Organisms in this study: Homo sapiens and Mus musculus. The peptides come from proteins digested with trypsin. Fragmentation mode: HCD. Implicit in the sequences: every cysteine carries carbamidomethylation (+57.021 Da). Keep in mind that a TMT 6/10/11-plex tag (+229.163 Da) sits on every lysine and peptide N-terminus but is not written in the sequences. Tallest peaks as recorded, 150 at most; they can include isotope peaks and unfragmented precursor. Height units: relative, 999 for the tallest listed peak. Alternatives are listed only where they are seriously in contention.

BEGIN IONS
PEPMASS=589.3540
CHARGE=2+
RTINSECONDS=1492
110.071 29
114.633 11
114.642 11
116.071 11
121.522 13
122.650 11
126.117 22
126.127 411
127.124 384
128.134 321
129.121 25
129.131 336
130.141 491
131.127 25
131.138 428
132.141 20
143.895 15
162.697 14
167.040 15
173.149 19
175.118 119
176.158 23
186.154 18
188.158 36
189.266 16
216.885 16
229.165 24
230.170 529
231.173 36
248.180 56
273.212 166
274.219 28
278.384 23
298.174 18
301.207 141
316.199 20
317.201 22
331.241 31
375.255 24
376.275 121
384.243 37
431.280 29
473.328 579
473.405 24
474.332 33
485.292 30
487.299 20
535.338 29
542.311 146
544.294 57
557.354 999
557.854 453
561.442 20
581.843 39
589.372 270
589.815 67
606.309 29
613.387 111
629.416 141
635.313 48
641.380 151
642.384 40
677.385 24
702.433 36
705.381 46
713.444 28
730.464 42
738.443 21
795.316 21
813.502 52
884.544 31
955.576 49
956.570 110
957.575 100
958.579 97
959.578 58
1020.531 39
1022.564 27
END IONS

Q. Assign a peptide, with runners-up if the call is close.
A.
* AM[Oxidation]TGVPK	99%

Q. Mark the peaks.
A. 126.117 -> reporter | 126.127 -> reporter | 127.124 -> reporter | 128.134 -> reporter | 129.131 -> reporter | 130.141 -> reporter | 131.138 -> reporter | 132.141 -> reporter 13C | 230.170 -> intact tag | 231.173 -> intact tag 13C | 273.212 -> a1 | 301.207 -> b1 | 376.275 -> y1 | 384.243 -> b2-CH4SO | 473.328 -> y2 | 474.332 -> y2 13C | 485.292 -> b3-CH4SO | 542.311 -> b4-CH4SO | 557.354 -> precursor-CH4SO 2+ | 557.854 -> precursor-CH4SO 2+ 13C | 606.309 -> b4 | 629.416 -> y4 | 641.380 -> b5-CH4SO | 642.384 -> b5-CH4SO 13C | 677.385 -> a5 | 705.381 -> b5 | 713.444 -> y5-NH3 | 730.464 -> y5 | 813.502 -> y6-CH4SO

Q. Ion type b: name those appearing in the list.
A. b1, b4 and b5.

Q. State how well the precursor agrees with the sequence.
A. -0.7 ppm, based on a calculated m/z of 589.3544.